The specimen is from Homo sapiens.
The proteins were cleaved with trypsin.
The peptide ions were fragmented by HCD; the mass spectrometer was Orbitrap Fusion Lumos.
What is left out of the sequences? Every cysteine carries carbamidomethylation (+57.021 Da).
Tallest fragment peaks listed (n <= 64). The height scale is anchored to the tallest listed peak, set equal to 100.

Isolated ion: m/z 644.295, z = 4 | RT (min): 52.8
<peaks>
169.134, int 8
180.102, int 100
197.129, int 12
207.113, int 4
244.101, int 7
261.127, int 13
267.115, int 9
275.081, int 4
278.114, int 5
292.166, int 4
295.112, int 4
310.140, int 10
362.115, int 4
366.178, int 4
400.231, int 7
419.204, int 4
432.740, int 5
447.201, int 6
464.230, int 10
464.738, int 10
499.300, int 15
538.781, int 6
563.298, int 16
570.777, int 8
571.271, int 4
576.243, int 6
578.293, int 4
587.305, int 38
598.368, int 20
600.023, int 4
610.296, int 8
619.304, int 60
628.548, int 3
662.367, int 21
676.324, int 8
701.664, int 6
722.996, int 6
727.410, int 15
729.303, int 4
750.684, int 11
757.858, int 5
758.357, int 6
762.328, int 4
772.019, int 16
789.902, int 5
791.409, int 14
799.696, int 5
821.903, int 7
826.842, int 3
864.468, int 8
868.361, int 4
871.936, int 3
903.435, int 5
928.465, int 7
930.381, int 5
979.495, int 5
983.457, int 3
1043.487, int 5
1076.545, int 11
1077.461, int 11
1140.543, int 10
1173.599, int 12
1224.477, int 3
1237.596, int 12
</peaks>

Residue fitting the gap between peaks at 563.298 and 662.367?
The gap equals 99.069 and corresponds to valine (V), which has a residue mass of 99.068.

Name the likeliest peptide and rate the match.
* LM[Oxidation]FSNCYKYNPPDHEVVAM[Oxidation]AR (0.99)

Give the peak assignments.
b(2)-CH4SO at 197.129, b(2) at 261.127, internal PPD at 310.140, internal SNC at 362.115, internal HEV at 366.178, y(4)-CH4SO at 400.231, y(8)-CH4SO^2 at 432.740, y(4)-NH3 at 447.201, y(4) at 464.230, y(8)^2 at 464.738, y(5)-CH4SO at 499.300, y(10)-CH4SO^2 at 538.781, y(5) at 563.298, y(10)^2 at 570.777, internal PPDHE at 576.243, y(11)-CH4SO^2 at 587.305, y(6)-CH4SO at 598.368, y(11)-H2O^2 at 610.296, y(11)^2 at 619.304, y(6) at 662.367, y(12)^2 at 676.324, y(18)^3 at 722.996, y(7)-CH4SO at 727.410, y(13)^2 at 757.858, y(13)^2 M+1 at 758.357, y(19)^3 at 772.019, y(14)-CH4SO^2 at 789.902, y(7) at 791.409, y(14)^2 at 821.903, y(8)-CH4SO at 864.468, b(7)-CH4SO at 868.361, y(15)^2 at 903.435, y(8) at 928.465, y(9)-CH4SO at 979.495, y(16)^2 at 983.457, y(9) at 1043.487, y(10)-CH4SO at 1076.545, y(10) at 1140.543, y(11)-CH4SO at 1173.599, y(11) at 1237.596